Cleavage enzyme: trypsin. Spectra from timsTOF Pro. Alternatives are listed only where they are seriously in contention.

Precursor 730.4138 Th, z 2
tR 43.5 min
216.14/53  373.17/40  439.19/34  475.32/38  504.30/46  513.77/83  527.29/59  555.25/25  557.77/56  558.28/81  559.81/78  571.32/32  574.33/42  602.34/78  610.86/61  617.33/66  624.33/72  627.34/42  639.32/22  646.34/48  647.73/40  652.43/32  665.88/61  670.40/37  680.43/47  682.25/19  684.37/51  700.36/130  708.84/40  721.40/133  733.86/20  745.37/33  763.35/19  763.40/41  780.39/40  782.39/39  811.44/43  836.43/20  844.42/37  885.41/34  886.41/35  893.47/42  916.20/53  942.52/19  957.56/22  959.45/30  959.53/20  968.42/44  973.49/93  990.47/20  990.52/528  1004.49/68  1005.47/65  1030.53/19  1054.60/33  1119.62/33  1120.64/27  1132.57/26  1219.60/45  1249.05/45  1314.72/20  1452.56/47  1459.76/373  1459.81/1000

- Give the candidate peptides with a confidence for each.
  ELVKPLYNIQDK
How sure: 0.99

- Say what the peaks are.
  y3-NH3	373.17
y9++	559.81
y5	617.33
a6	652.43
y11++	665.88
b6	680.43
prec-H2O++	721.40
y6-NH3	763.35
y6	780.39
y7	893.47
y8-NH3	973.49
y8	990.52
prec	1459.81

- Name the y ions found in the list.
  y5, y6, y7, y8, y9 and y11.